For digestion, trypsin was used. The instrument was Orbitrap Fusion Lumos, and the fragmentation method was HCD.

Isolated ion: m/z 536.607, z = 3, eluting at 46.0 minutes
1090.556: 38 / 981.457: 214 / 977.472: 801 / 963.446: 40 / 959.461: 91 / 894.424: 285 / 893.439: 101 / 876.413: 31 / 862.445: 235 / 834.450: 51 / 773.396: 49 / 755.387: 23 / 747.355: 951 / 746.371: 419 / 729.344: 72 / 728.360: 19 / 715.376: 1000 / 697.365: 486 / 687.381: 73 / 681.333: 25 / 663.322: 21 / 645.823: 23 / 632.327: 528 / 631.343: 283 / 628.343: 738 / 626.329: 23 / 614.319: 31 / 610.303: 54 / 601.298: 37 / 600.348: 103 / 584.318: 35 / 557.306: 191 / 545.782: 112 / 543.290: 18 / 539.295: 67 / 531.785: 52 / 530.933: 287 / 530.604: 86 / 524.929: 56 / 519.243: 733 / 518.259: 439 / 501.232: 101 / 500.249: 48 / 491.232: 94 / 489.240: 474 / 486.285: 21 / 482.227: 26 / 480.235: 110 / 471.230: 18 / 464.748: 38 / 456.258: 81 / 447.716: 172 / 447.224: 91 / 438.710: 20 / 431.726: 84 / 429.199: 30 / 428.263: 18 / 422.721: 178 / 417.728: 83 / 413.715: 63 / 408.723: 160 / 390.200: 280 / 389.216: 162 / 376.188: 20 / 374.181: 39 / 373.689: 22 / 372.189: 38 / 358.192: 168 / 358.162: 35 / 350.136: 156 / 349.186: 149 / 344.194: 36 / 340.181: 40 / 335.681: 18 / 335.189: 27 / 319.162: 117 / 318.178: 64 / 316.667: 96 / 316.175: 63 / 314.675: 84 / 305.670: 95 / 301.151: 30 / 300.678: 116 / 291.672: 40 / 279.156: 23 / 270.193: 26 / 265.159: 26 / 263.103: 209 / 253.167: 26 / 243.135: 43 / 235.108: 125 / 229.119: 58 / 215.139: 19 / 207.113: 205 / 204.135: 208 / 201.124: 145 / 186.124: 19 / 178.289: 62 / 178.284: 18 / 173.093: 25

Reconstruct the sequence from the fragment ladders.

The precursor appears at m/z 536.607 with charge 3+; its neutral mass is 1606.799 Da.

Beginning at water plus a proton (19.018), read the y ions from the C-terminus:
y2 204.135: +185.117 = maybe G + K; order not shown
y3 318.178: +114.043 = N
y4 389.216: +71.038 = A
y5 518.259: +129.043 = E
y6 631.343: +113.084 = L/I
y7 746.371: +115.028 = D
y8 893.439: +147.068 = F
Going from the last y ion to the whole peptide (MH+): 714.37 = a gap (residues unknown)

Take a proton (1.007) as the start and read the b series from the N-terminus:
b2 270.193: +269.186 = maybe L/I + R; order not shown
b? 456.258: +186.065 = maybe W, or A + D, or E + G; order not shown
b? 557.306: +101.048 = T
b? 628.343: +71.037 = A
b? 715.376: +87.033 = S
b? 862.445: +147.069 = F
b? 977.472: +115.027 = D
b? 1090.556: +113.084 = L/I

Putting the steps together: [269.186][186.065]TASFDLEAN[185.117]. This is not a full sequence. L is written for L/I.

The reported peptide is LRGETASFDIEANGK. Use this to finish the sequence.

LR weighs 269.185, for the gap of 269.186.
GE weighs 186.064, for the gap of 186.065.
GK weighs 185.116, for the gap of 185.117.
Its calculated mass is 1606.795 Da, and the precursor gives 1606.799.

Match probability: 99%
Fragment assignments: 173.093 internal TA, 186.124 y2-H2O, 201.124 internal DI-CO, 204.135 y2, 207.113 internal SF-CO, 215.139 internal IE-CO, 229.119 internal DI, 235.108 internal SF, 243.135 internal IE, 253.167 b2-NH3, 263.103 internal FD, 270.193 b2, 279.156 b5 2+, 301.151 y3-NH3, 305.670 b6-H2O 2+, 314.675 b6 2+, 316.175 y6 2+, 318.178 y3, 349.186 b7-H2O 2+, 350.136 internal SFD, 358.162 internal DIE, 358.192 b7 2+, 372.189 y4-NH3, 373.689 y7 2+, 376.188 internal FDI, 389.216 y4, 422.721 b8-H2O 2+, 428.263 a4, 429.199 internal DIEA, 431.726 b8 2+, 438.710 y8-NH3 2+, 447.224 y8 2+, 456.258 b4, 480.235 b9-H2O 2+, 482.227 y9-NH3 2+, 489.240 b9 2+, 500.249 y5-H2O, 501.232 y5-NH3, 518.259 y5, 530.604 p-H2O 3+, 530.933 p-NH3 3+, 539.295 b5-H2O, 545.782 b10 2+, 557.306 b5, 600.348 a6, 601.298 b11-H2O 2+, 610.303 b11 2+, 614.319 y6-NH3, 628.343 b6, 631.343 y6, 645.823 b12 2+, 687.381 a7, 697.365 b7-H2O, 715.376 b7, 728.360 y7-H2O, 729.344 y7-NH3, 746.371 y7, 834.450 a8, 862.445 b8, 876.413 y8-NH3, 893.439 y8, 959.461 b9-H2O, 963.446 y9-NH3, 977.472 b9, 1090.556 b10